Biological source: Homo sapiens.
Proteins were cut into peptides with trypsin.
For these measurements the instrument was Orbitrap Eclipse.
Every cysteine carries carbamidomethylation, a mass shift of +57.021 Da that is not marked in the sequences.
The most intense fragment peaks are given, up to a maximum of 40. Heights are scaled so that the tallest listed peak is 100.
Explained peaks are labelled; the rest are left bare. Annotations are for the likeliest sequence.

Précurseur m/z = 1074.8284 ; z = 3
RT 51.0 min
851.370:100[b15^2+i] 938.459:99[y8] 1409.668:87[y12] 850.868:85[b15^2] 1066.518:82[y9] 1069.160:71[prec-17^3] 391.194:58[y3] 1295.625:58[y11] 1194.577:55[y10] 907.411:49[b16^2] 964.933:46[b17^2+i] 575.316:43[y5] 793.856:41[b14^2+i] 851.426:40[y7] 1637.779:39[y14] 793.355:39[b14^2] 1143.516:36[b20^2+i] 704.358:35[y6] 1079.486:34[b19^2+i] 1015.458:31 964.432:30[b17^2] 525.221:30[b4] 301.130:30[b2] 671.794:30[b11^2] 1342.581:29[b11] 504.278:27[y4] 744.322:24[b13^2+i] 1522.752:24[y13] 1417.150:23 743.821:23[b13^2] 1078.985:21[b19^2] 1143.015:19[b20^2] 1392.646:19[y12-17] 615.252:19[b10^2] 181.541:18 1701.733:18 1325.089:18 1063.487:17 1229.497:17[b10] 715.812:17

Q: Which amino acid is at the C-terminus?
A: Arginine, R.

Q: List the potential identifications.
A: {"YHSHPGFGCWLSGVDINTQQSFEALSER": 0.99}